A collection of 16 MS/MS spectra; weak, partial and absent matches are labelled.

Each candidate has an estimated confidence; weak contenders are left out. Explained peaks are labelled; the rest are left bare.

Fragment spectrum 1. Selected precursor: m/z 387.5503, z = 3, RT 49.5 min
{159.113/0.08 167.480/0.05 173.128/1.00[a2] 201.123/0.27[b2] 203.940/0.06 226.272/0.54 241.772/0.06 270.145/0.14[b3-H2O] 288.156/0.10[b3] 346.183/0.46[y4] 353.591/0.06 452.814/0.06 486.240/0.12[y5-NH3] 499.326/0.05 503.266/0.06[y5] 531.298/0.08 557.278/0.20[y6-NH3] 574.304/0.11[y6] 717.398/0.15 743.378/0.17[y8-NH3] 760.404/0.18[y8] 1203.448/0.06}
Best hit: SISISVAR(+0.98)GGGR
Probability: 90%
PTMs: citrullination on R8 | Elemental formula: C47H85N17O17 | Error: -1.6 ppm | Cleavages seen: 6 of 11

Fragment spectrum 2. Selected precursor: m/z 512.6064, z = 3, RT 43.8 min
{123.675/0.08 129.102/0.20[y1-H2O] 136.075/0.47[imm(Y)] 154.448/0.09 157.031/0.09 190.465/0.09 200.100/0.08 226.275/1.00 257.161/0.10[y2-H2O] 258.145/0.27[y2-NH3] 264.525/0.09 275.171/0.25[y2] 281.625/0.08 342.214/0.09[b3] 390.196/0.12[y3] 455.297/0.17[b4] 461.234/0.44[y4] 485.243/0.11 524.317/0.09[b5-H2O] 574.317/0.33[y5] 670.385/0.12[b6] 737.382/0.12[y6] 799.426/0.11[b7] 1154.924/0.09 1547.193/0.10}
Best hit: KNVLSQEYIAN(+0.98)QK
Probability: 99%
PTMs: deamidation on N11 | Elemental formula: C67H110N18O23 | Error: -1.1 ppm | Cleavages seen: 8 of 12

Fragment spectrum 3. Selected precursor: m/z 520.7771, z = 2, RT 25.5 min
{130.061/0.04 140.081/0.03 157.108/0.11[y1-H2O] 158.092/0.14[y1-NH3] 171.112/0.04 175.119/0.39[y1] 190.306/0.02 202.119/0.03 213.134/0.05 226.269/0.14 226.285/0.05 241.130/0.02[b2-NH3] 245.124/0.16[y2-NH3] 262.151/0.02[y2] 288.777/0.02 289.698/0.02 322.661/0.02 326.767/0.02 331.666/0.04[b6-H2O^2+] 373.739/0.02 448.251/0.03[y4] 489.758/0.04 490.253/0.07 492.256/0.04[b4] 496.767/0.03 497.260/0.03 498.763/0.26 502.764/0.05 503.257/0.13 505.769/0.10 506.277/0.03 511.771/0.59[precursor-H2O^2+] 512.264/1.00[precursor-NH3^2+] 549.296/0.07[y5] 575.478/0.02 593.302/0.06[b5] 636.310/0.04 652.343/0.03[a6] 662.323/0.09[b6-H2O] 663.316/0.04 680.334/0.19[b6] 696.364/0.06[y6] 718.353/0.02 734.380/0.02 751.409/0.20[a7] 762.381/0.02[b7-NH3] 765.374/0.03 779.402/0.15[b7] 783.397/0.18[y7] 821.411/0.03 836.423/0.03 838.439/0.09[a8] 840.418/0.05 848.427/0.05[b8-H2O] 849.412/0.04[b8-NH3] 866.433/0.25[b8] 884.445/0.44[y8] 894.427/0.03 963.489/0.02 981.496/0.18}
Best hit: RTSFTSVSR
Probability: 99%
PTMs: none | Elemental formula: C43H73N15O15 | Error: -1.4 ppm | Cleavages seen: 8 of 8

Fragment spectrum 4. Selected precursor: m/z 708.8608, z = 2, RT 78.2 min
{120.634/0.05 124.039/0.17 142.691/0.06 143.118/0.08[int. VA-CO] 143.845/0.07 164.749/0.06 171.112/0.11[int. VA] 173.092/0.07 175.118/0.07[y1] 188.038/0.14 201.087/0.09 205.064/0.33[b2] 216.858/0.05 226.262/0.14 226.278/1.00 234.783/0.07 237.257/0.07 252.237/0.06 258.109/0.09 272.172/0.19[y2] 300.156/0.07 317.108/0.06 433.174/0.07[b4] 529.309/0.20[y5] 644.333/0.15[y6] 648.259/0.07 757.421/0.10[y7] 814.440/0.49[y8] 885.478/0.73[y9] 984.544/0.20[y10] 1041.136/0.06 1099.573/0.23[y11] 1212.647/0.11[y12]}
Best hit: GM(+15.99)LDVAGLDSAVPR
Probability: 99%
PTMs: oxidation on M2 | Elemental formula: C59H101N17O21S | Error: -0.6 ppm | Cleavages seen: 10 of 13

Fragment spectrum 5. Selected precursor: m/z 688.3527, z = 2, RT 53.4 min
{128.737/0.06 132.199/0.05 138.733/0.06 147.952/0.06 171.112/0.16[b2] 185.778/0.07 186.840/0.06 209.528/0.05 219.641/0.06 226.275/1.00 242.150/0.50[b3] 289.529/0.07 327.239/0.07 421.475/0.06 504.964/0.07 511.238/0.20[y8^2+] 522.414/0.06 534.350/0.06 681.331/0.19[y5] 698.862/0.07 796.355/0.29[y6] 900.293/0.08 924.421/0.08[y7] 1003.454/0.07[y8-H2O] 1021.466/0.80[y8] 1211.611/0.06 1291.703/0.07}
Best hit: LGAIPQN(+0.98)TNYQR
Probability: 98%
PTMs: deamidation on N7 | Elemental formula: C59H94N18O20 | Error: +1.2 ppm | Cleavages seen: 6 of 11

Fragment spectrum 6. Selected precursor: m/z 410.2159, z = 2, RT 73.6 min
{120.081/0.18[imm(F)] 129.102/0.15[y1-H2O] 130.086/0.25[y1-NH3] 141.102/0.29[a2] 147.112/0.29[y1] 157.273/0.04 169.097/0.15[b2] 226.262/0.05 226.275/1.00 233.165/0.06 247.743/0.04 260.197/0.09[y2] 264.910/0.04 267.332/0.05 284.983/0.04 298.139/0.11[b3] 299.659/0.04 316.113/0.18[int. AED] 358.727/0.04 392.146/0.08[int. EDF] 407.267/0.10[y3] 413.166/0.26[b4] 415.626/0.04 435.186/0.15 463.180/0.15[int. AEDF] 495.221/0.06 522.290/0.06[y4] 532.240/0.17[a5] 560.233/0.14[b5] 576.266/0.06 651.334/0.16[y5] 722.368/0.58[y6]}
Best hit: PAEDFIK
Probability: 99%
PTMs: none | Elemental formula: C38H58N8O12 | Error: -0.2 ppm | Cleavages seen: 6 of 6

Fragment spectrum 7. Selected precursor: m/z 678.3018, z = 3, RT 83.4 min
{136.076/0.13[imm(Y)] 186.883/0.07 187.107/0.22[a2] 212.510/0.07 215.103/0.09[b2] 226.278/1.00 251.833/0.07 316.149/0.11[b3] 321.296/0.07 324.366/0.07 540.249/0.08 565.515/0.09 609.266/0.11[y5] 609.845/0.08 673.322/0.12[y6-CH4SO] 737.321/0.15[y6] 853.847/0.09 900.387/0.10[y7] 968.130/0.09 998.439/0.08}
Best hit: DVTLN(+0.98)GSVSQMYQEM(+15.99)ASR
Probability: 80%
Alternative assignments: DVTLNGSVSQ(+0.98)MYQEM(+15.99)ASR (prob. 5%)

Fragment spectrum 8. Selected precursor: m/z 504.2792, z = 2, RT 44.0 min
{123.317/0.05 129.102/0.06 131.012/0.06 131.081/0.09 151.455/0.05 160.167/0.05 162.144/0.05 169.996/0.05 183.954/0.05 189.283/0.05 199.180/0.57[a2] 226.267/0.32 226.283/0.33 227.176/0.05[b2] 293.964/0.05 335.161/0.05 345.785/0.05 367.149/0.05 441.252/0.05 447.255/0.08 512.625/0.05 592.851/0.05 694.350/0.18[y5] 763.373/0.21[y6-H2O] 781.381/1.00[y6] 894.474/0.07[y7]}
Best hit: ILSDTW(+3.99)IR
Probability: 35%

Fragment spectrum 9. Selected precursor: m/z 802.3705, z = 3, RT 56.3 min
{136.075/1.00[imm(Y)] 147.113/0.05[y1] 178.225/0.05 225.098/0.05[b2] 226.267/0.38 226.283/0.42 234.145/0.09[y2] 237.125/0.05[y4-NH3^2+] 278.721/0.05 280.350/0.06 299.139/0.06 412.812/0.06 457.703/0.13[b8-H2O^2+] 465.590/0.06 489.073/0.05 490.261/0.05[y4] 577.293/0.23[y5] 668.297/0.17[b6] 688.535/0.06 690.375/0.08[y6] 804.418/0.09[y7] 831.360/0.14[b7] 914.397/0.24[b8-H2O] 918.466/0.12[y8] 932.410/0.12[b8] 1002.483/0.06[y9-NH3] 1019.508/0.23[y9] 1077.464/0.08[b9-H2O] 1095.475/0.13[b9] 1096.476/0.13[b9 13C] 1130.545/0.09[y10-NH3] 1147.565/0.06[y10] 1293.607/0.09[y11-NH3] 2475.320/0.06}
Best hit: HSITNN(+0.98)YTYYQTNNLSQQSK
Probability: 50%
Alternative assignments: HSITN(+0.98)NYTYYQTNNLSQQSK (prob. 45%)

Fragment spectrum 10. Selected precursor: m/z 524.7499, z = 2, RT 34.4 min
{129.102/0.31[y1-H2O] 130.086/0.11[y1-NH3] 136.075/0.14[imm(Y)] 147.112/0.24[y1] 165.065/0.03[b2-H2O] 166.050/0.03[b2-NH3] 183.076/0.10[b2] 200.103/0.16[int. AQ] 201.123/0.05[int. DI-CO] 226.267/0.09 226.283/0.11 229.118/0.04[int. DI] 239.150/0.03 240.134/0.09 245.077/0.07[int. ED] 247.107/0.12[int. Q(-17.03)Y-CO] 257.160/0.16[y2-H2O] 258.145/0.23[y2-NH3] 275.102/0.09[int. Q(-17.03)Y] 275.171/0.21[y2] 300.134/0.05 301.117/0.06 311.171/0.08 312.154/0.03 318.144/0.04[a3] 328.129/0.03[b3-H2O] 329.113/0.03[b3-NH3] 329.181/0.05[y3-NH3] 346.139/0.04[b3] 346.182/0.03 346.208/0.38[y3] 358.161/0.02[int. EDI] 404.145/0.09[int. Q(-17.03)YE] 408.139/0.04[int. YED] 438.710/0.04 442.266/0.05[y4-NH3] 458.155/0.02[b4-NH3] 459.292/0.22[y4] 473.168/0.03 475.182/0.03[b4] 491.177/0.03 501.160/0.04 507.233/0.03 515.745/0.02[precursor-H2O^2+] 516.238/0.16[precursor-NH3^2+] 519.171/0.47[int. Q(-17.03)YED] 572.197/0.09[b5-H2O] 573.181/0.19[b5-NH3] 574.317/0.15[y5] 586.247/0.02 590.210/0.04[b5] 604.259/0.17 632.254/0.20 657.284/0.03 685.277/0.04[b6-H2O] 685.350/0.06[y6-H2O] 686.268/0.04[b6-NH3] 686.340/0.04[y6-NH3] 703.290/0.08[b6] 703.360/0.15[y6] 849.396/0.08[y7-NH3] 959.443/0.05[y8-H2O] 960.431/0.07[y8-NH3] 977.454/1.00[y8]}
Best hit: AQ(-17.03)YEDIAQK
Probability: 50%

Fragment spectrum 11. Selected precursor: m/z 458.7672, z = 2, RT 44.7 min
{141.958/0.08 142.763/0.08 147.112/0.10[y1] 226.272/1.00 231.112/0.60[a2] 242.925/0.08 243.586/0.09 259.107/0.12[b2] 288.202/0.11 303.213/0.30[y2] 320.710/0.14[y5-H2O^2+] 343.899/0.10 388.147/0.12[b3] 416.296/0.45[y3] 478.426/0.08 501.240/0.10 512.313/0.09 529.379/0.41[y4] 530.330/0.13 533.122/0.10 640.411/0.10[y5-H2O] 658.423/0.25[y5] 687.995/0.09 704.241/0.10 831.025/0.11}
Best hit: (-18.01)-EFELIRK
Probability: 70%

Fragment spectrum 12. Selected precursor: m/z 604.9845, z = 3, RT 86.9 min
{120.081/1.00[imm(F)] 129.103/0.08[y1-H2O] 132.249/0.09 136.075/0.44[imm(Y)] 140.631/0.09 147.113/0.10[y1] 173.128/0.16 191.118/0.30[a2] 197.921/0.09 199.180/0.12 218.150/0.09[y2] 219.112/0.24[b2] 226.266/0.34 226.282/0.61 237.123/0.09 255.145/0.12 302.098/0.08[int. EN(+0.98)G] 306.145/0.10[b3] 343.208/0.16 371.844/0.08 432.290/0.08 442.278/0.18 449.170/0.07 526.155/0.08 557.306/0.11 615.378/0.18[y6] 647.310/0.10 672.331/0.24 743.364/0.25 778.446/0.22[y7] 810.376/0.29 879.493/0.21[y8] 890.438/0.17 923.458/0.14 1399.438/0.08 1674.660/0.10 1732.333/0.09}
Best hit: FASIEN(+0.98)GTLTYNVAIAK
Probability: 90%
PTMs: deamidation on N6 | Elemental formula: C82H129N19O27 | Error: +0.6 ppm | Cleavages seen: 7 of 16

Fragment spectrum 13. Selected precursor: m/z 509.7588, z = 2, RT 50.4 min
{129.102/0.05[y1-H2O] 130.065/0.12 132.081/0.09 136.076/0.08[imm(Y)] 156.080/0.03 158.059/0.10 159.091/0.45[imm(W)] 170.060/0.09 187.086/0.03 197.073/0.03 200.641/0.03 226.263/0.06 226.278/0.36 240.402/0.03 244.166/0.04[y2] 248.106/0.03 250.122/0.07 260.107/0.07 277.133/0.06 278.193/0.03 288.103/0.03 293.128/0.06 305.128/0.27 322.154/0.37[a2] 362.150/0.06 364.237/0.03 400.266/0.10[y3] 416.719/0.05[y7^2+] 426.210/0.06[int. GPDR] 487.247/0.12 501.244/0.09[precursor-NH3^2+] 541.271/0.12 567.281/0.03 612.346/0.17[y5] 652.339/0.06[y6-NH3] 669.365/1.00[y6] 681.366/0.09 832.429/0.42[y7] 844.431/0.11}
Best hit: WYGPDRPK
Probability: 99%
PTMs: none | Elemental formula: C48H67N13O12 | Error: -0.2 ppm | Cleavages seen: 5 of 7

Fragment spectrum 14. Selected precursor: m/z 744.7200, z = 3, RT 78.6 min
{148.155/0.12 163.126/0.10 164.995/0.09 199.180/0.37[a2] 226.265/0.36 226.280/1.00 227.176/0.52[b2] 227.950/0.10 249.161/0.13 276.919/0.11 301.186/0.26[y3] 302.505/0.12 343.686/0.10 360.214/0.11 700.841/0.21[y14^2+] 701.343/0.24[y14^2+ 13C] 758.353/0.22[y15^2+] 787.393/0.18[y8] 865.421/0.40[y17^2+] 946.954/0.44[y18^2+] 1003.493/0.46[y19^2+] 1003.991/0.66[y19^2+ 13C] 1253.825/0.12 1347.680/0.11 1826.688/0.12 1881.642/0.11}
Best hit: LLLYTLN(+0.98)GGRDEVSGDQVGPK
Probability: 90%
PTMs: deamidation on N7 | Elemental formula: C97H158N26O34 | Error: -2.3 ppm | Cleavages seen: 7 of 20

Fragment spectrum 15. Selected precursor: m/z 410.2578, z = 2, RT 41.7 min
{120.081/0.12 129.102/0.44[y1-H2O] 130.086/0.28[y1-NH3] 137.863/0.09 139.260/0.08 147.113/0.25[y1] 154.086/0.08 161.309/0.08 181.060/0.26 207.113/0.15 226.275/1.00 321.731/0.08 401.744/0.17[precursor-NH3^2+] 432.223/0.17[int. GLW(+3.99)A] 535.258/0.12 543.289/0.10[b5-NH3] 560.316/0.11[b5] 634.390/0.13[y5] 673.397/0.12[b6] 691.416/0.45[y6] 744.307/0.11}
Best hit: KGLW(+3.99)AIK
Probability: 85%
PTMs: oxidation to kynurenine on W4 | Elemental formula: C39H66N10O9 | Error: -0.5 ppm | Cleavages seen: 4 of 6

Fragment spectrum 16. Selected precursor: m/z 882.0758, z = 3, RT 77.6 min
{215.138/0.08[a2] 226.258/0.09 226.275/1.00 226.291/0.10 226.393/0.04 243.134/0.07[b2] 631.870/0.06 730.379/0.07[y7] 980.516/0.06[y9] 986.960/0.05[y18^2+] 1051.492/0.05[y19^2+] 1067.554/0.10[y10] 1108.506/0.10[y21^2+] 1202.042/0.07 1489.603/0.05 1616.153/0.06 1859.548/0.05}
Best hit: LEGEGGEDVEESGW(+3.99)VSHLDGVQGVR
Probability: 35%

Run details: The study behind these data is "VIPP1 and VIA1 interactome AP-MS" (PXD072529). Species in the dataset: Synechocystis sp. PCC 6803 and Chlamydomonas reinhardtii. Experimental condition: extract: co-immunoprecipitation eluate, in-gel trypsin digest. Digest: trypsin. Peptides were fragmented with HCD.